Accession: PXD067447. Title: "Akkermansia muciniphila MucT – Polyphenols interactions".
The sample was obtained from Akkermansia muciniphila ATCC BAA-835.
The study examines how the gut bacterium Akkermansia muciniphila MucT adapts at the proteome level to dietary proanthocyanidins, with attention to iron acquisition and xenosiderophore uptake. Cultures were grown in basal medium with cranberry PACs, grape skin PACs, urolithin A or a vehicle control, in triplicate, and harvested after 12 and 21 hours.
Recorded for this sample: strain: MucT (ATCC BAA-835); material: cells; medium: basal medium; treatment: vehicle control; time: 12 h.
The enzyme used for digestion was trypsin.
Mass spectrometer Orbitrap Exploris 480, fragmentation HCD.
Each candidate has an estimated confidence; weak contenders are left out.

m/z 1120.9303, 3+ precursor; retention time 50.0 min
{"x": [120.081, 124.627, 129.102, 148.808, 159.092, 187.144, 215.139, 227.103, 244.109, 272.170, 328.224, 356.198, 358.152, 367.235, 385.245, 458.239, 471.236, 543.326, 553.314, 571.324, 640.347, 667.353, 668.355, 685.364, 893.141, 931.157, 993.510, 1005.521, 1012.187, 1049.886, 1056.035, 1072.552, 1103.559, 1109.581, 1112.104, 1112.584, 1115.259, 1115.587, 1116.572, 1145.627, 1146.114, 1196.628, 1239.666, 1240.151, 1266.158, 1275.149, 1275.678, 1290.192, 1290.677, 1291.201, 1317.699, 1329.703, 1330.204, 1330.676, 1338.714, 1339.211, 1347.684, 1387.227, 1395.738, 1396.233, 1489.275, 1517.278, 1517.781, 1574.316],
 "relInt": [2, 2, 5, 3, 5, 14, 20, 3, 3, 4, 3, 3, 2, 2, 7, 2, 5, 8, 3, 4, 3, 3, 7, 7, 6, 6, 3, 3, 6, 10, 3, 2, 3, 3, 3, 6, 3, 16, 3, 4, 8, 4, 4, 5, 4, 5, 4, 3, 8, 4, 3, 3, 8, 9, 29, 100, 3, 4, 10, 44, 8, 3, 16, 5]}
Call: TLLGWNPTSTPFEELVRIMVRHDMKYVK 0.90
Mods: none
Monoisotopic mass: 3359.7523 Da
Precursor mass error: +5.0 ppm
Share of listed intensity explained: 33%
Bond coverage: 8 of 27
Taxon: Akkermansia muciniphila
Fragment ions: 1338.714 = y22 2+; 215.139 = b2; 187.144 = a2; 1395.738 = y23 2+; 1330.204 = y22-NH3 2+; 543.326 = a5; 685.364 = b6; 385.245 = b4; 129.102 = y1-H2O; 471.236 = internal LGWN; 159.092 = Imm-W; 571.324 = b5; 1387.227 = y23-NH3 2+; 1239.666 = y20 2+; 1145.627 = y18 2+; 1115.259 = parent-NH3 3+; 328.224 = b3; 667.353 = b6-H2O; 1329.703 = y22-H2O 2+; 553.314 = b5-H2O; 1517.278 = y25 2+; 1290.192 = y21 2+; 120.081 = Imm-F; 367.235 = b4-H2O; 358.152 = internal GWN